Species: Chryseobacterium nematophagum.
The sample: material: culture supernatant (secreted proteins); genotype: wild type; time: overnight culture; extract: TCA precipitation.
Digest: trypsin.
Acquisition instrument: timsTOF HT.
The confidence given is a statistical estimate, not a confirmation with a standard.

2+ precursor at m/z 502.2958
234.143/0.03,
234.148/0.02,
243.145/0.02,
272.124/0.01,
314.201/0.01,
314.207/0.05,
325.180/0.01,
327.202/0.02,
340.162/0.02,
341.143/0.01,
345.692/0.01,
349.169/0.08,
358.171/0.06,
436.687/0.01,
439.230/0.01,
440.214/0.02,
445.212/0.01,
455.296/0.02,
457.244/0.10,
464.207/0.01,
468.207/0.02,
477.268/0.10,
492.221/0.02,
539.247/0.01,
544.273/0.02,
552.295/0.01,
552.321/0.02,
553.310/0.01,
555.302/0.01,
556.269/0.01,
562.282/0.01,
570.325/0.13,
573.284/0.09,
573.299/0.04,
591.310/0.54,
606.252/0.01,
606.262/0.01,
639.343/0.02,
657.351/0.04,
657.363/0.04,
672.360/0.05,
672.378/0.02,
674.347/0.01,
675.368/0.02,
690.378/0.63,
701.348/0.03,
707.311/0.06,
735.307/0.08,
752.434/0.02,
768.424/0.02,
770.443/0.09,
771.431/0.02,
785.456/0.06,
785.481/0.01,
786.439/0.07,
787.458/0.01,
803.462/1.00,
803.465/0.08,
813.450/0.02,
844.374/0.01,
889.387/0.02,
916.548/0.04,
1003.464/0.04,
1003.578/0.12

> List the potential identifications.
SILVNKDSK 99%

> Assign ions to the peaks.
234.143 → y2
243.145 → int. NK
314.207 → b3
327.202 → int. LVN
345.692 → y6^2+
349.169 → y3
358.171 → int. NKD
455.296 → int. LVNK
477.268 → y4
573.299 → y5-18
591.310 → y5
672.360 → y6-18
690.378 → y6
752.434 → b7-18
770.443 → b7
785.456 → y7-18
786.439 → y7-17
803.462 → y7
916.548 → y8
1003.578 → precursor